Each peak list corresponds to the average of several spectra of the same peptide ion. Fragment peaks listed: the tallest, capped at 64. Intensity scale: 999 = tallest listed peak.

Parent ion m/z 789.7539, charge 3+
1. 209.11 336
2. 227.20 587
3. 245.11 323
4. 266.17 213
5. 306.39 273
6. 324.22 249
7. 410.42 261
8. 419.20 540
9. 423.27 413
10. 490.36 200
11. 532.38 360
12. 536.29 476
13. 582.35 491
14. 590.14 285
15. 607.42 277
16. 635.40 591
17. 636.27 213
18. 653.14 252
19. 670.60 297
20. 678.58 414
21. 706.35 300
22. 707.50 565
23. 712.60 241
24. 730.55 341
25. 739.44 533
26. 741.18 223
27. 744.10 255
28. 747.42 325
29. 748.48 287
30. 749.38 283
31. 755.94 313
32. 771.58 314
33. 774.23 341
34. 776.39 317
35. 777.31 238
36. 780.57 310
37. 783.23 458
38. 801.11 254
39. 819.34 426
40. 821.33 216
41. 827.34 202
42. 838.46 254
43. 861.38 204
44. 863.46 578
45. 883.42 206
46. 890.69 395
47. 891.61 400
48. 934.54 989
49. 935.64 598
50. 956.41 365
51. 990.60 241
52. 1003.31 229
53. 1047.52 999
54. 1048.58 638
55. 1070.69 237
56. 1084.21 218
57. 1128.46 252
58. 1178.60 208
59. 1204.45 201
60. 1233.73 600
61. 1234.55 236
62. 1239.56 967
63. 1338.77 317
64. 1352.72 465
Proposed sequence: AHDVIVIAAPM[+15.9949]YNFNISTQL[+6.0201]K
Confidence: 99%
Bonds covered: 12 of 20; Residues the ladder does not order: A1-H2, I7-A8, P10-M11, F14-I16, S17-Q19, L20-K21
Fragment ions: 209.11 b2; 266.17 y2; 324.22 b3; 410.42 b8++; 423.27 b4; 536.29 b5; 582.35 y5; 607.42 a6; 635.40 b6; 636.27 b6 iso1; 706.35 b13++; 739.44 y12++; 1070.69 y9; 1233.73 y10; 1234.55 y10 iso1

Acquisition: Derived from Escherichia coli. Precursors were fragmented using HCD. Fragment m/z values are accurate only to about 0.5.